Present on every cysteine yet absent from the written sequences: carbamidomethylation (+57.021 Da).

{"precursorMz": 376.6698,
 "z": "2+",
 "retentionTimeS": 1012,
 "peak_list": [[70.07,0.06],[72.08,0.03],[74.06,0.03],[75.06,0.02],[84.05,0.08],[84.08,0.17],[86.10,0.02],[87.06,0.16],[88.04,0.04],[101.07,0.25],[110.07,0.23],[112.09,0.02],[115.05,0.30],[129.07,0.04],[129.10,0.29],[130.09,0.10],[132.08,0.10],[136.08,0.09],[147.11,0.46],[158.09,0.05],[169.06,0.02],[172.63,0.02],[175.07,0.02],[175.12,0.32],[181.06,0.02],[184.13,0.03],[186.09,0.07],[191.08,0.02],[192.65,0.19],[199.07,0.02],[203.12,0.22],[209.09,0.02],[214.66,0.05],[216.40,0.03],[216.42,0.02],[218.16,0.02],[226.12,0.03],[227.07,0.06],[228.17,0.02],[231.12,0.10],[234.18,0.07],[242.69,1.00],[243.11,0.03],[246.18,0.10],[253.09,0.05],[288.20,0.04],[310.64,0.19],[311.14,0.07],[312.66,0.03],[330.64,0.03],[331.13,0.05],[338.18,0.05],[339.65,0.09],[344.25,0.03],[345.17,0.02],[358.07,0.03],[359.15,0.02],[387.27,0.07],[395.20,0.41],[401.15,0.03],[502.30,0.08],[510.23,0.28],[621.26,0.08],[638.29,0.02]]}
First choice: GGQDGYR
Probability correct: 99%
Alternatives: none found
Mods: none
Monoisotopic mass: 751.3249 Da
Explained intensity: 36%
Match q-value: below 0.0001
Organism: Ectocarpus siliculosus
Measured neutral mass: 751.325 Da
Ions assigned:
Imm-Q-NH3	84.05
a(2)	87.06
Imm-D	88.04
Imm-Q	101.07
Imm-R-NH3	112.09
b(2)	115.05
Imm-Y	136.08
y(1)-NH3	158.09
y(1)	175.12
b(3)	243.11
y(5)-H2O^2+	310.64
y(2)	338.18
y(6)-NH3^2+	339.65
y(3)	395.20
y(4)	510.23
y(5)-NH3	621.26
y(5)	638.29

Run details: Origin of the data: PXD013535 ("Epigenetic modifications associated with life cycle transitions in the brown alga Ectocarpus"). Organism: Ectocarpus siliculosus. Sample conditions: strain: Ec32; material: histones from isolated nuclei; extract: acid-extracted histones, SDS-PAGE gel band, protease digest. For digestion, trypsin was used. Peptides were fragmented with HCD and the spectra were recorded on Q Exactive HF-X.